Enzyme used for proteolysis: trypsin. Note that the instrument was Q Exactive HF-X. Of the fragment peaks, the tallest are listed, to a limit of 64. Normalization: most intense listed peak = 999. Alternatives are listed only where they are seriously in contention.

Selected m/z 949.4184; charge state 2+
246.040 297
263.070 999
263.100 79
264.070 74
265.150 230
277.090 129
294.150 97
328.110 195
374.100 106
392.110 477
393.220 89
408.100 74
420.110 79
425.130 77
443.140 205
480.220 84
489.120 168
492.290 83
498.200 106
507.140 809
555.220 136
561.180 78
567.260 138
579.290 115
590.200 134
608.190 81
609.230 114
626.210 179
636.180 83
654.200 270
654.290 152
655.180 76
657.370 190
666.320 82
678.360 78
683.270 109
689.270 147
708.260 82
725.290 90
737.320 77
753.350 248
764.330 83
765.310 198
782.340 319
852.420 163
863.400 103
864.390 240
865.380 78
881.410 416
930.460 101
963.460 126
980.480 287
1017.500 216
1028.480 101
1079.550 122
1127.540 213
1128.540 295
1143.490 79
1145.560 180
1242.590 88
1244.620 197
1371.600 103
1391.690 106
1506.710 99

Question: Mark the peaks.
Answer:
mz,ion
263.070,b2+
263.100,int(DF)
265.150,y2+
328.110,b3-CH4SO+
374.100,b3-H2O+
392.110,b3+
393.220,int(HGVV)
443.140,b4-CH4SO+
489.120,b4-H2O+
507.140,b4+
626.210,a5+
654.200,b5+
657.370,y6+
689.270,b6-CH4SO+
930.460,y9+
1017.500,y10+
1127.540,y11-H2O+
1128.540,y11-NH3+
1145.560,y11+
1244.620,y12+
1391.690,y13+
1506.710,y14+

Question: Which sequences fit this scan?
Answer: DM[+15.9949]EDFVQSSGEHGVVVF
Estimated confidence: 0.99

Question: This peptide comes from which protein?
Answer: UDP-glucuronosyltransferase 2B17 (Ugt2b17, P08542), residues 292 to 308 (not unique: other genes encoding it, 2).

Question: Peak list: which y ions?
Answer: y2, y6, y9, y10, y11, y12, y13 and y14.

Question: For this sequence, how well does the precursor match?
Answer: m/z calculated: 949.4173. Resulting error: +1.2 ppm.

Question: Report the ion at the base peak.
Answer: m/z 263.070 = b2+; the first 2 residues (DM), charge 1+.